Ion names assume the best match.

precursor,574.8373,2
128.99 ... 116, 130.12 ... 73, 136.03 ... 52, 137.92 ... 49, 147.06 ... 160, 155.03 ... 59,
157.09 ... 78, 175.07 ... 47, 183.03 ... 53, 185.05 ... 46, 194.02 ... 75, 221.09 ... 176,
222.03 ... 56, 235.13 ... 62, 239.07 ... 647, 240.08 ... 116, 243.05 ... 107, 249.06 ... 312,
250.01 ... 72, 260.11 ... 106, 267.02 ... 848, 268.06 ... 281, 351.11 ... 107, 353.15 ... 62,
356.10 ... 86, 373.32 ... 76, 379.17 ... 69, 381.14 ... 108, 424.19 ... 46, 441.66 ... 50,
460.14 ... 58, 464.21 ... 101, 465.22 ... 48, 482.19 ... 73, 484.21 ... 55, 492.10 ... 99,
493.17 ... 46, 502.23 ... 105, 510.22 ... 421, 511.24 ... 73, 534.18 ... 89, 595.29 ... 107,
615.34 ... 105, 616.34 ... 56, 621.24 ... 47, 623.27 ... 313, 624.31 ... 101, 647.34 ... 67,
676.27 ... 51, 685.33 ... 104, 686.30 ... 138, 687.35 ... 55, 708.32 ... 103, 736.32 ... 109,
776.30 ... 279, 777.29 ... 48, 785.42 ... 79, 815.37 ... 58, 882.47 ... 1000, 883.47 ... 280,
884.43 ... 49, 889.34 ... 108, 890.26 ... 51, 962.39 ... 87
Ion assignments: 147.06 -> y1, 260.11 -> y2, 373.32 -> y3, 502.23 -> y4, 615.34 -> y5, 785.42 -> y7, 882.47 -> y8, 441.66 -> y8 2+, 267.02 -> b2, 534.18 -> b5, 647.34 -> b6, 776.30 -> b7, 889.34 -> b8, 128.99 -> y1-H2O, 243.05 -> y2-NH3, 484.21 -> y4-H2O, 249.06 -> b2-H2O, 239.07 -> a2, 616.34 -> y5 M+1, 777.29 -> b7 M+1, 883.47 -> y8 M+1, 890.26 -> b8 M+1
Proposed sequence: HEPGILELLK
Estimated confidence: confident
Not ruled out: none in contention
Mods: none
Monoisotopic mass: 1147.6601 Da
Error: -0.1 ppm
Explained intensity: 54%
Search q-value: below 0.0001
Observed mass: 1147.660 Da
Residues the ladder does not order: H1-E2, G4-I5

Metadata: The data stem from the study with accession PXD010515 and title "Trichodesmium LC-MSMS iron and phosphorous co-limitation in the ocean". The sample comes from Trichodesmium erythraeum IMS101. Sample conditions: strain: IMS101. Proteolytic enzyme: trypsin. Instrument for these spectra: Orbitrap Fusion. The fragment scans are low resolution (about ±0.5 m/z).